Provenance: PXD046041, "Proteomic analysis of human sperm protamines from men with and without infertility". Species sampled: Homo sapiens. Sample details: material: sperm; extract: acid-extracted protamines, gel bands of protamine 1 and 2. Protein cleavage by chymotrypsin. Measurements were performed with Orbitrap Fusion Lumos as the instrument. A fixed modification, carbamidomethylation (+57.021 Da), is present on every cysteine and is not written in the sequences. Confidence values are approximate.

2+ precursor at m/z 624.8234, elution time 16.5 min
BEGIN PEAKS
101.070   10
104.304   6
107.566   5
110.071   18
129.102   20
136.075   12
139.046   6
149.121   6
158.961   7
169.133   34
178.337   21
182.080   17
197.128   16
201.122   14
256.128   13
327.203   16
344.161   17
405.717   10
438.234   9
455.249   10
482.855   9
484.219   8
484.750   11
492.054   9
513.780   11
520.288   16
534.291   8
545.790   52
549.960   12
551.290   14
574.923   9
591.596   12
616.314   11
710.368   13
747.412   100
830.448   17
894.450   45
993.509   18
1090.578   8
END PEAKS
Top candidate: TGPVM[Oxidation]PVRNVY
Confidence: 99%
PTMs: oxidation on M5
Theoretical neutral mass: 1247.6332 Da
Precursor error: -0.8 ppm
Protein match: Large ribosomal subunit protein eL13 (RPL13, P26373)
Position in protein: 151-161
Protein's organism: Homo sapiens
Neutral mass: 1247.632 Da
Interpreted peaks: 747.412 y6 | 545.790 y9 2+ | 894.450 y7 | 169.133 internal PV-CO | 993.509 y8 | 182.080 y1 | 344.161 internal PVM[Oxidation] | 830.448 y7-CH4SO | 197.128 internal PV | 551.290 y4 | 256.128 b3 | 136.075 Y immonium | 484.750 b9 2+ | 616.314 prec-NH3 2+ | 438.234 b5-CH4SO | 484.219 b5-H2O | 534.291 b10 2+ | 1090.578 y9